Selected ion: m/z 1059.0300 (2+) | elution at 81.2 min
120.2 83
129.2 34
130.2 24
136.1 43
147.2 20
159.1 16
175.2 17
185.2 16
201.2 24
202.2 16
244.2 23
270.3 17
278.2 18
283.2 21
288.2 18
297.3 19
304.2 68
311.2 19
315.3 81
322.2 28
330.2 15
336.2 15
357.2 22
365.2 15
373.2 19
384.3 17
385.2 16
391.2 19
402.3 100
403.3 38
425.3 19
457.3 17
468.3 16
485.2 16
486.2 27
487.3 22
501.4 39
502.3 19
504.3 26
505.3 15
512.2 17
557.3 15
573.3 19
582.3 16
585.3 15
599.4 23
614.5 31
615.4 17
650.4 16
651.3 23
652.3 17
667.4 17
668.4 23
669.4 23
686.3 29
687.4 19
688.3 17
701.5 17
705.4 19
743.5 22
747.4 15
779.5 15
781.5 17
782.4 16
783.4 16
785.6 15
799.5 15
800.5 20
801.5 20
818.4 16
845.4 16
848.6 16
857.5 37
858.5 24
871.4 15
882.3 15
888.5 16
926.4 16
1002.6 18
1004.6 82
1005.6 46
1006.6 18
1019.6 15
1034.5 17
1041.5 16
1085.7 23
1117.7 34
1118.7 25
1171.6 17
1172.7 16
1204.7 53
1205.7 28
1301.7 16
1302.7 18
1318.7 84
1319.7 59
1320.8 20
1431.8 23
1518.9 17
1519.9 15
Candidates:
#1 SSFYNSINSIFNEIVSPAK (prob. 99%)
Elemental formula: C96H145N23O31
Theoretical neutral mass: 2116.0477 Da
Error: -1.1 ppm
Share of listed intensity explained: 55%
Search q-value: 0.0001
Measured neutral mass: 2116.045 Da
Stretches of unproven order: P17-K19
Ions assigned:
y3: 315.3
y4: 402.3
y5: 501.4
y6: 614.5
y7: 743.5
y8: 857.5
y9: 1004.6
y10: 1117.7
y11: 1204.7
y12: 1318.7
y13: 1431.8
y14: 1518.9
b2: 175.2
b3: 322.2
b4: 485.2
b5: 599.4
b6: 686.3
b7: 799.5
y1-H2O: 129.2
y2-NH3: 201.2
y3-H2O: 297.3
y4-H2O: 384.3
y12-NH3: 1301.7
b3-H2O: 304.2
b5-NH3: 582.3
b6-H2O: 668.4
b6-NH3: 669.4
a4: 457.3
y1 or a2: 147.2
imm. F: 120.2
imm. Y: 136.1
y4 iso1: 403.3
y8 iso1: 858.5
y9 iso1: 1005.6
y10 iso1: 1118.7
y11 iso1: 1205.7
y12 iso1: 1319.7
y14 iso1: 1519.9

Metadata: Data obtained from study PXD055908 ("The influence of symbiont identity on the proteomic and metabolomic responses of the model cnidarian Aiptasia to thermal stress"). Organism of origin: Exaiptasia diaphana. Conditions of this sample: material: host tissue fraction (symbionts removed). The proteins had been digested by trypsin. Spectra from Orbitrap Fusion Lumos, fragmentation method HCD. The fragment scans are low resolution (about ±0.5 m/z).